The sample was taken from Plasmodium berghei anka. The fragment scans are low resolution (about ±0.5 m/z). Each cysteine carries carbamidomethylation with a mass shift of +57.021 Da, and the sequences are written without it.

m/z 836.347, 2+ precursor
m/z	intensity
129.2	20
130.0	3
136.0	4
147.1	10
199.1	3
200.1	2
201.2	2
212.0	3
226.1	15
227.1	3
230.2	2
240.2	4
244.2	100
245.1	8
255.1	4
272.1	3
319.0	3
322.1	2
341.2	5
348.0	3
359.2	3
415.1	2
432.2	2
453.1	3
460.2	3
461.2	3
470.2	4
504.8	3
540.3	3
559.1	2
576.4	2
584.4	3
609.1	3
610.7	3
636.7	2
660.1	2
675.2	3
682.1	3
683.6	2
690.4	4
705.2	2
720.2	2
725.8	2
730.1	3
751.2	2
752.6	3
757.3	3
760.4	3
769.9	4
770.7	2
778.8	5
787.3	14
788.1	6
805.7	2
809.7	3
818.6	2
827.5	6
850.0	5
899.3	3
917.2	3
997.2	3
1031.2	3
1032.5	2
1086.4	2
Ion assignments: 147.1: y(1) | 359.2: y(3) | 460.2: y(4) | 675.2: y(6) | 272.1: b(2) | 129.2: y(1)-H2O | 226.1: y(2)-H2O | 1086.4: y(10)-H2O | 255.1: b(2)-NH3 | 470.2: b(4)-H3PO4 | 751.2: b(6)-H2O | 899.3: b(8)-H3PO4 | 244.2: y(2) or a(2)
Likeliest peptide: DRS(+79.97)ENSVENTTDPK
Probability correct: 80%
Other candidates: DRSENS(+79.97)VENTTDPK, probability 15%
Positional isomers that this scan does not fully resolve.